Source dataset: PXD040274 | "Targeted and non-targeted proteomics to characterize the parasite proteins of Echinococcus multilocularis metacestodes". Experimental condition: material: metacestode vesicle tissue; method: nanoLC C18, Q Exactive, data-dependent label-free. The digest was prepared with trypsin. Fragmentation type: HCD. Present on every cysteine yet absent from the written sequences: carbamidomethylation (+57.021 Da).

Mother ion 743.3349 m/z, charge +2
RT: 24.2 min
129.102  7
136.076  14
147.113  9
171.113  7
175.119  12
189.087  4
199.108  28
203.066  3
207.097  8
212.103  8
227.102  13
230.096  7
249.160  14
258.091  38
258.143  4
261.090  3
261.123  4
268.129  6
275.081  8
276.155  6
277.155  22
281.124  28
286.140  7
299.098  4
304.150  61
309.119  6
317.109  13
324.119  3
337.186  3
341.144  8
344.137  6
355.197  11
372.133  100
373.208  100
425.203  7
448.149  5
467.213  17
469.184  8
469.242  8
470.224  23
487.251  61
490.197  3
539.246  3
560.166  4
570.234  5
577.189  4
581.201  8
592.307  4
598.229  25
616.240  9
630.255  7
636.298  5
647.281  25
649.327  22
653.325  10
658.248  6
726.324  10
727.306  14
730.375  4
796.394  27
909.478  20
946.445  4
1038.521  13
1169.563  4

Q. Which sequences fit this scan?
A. DSNMELFGSSKDR (almost certain)

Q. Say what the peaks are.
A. 175.119 = y1 | 203.066 = b2 | 299.098 = b3-H2O | 317.109 = b3 | 448.149 = b4 | 560.166 = b5-NH3 | 577.189 = b5 | 592.307 = y5 | 649.327 = y6 | 796.394 = y7 | 909.478 = y8 | 1038.521 = y9 | 1169.563 = y10

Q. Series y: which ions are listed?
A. y1, y5, y6, y7, y8, y9 and y10.